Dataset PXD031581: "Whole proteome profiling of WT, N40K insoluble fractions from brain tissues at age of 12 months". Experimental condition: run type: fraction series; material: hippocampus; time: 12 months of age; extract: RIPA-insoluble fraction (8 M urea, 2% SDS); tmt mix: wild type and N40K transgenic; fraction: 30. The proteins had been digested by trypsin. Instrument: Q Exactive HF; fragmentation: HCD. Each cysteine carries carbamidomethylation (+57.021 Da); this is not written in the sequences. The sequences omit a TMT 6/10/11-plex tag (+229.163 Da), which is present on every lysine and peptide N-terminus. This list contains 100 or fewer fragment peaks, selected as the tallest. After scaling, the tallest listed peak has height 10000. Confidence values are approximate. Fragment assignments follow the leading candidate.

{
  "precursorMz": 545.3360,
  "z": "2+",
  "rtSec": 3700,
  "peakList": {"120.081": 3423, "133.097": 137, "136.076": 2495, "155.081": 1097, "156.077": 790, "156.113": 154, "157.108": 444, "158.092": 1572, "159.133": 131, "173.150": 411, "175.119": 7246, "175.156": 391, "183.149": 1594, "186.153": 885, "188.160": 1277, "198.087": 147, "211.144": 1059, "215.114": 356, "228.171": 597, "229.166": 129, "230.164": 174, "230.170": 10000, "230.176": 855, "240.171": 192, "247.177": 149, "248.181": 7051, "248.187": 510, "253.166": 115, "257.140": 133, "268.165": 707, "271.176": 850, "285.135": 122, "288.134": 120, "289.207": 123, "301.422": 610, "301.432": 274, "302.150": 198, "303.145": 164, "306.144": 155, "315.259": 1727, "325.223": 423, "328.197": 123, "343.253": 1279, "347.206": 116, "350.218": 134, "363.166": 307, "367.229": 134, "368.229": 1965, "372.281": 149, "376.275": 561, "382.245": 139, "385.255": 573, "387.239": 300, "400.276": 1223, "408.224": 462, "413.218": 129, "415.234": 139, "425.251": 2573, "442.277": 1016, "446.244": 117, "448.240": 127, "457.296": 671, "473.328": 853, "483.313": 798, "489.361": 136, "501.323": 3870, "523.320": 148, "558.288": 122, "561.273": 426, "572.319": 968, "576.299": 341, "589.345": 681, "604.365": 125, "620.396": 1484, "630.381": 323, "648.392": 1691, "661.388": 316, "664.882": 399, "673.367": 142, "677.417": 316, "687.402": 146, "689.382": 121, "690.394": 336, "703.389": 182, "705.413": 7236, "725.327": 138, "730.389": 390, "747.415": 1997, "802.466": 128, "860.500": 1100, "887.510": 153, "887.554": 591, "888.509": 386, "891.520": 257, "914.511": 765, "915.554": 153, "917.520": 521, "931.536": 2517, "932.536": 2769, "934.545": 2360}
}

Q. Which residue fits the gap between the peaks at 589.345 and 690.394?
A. The gap amounts to 101.049; the matching residue is threonine (T) at residue mass 101.048.

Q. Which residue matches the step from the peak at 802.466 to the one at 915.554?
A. Gap of 113.088 observed, consistent with residue mass 113.084 for leucine or isoleucine (L/I).

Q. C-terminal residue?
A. Arginine (R).

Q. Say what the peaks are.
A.
- y1, 175.119
- y3, 385.255
- y4, 442.277
- y5, 589.345
- y6, 690.394
- y7, 747.415
- b1, 343.253
- b2, 400.276
- b3, 501.323
- b4, 648.392
- b5, 705.413
- b6, 802.466
- b7, 915.554
- y1-H2O, 157.108
- y1-NH3, 158.092
- y2-NH3, 271.176
- y3-NH3, 368.229
- y4-NH3, 425.251
- y5-NH3, 572.319
- y6-NH3, 673.367
- y7-NH3, 730.389
- b3-H2O, 483.313
- b4-H2O, 630.381
- b5-H2O, 687.402
- a1, 315.259
- a2, 372.281
- a3, 473.328
- a4, 620.396
- a5, 677.417
- a7, 887.554
- int GP, 155.081
- int PL-CO, 183.149
- int PL, 211.144
- int GPL, 268.165
- int GTF-H2O, 288.134
- int FGP, 302.150
- int GTF, 306.144
- int GTFG, 363.166
- int FGPL, 415.234
- F immonium, 120.081
- tag ion, 230.170

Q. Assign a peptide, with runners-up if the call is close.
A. LGTFGPLR, 99%

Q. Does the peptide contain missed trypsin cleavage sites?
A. Missed sites: 0.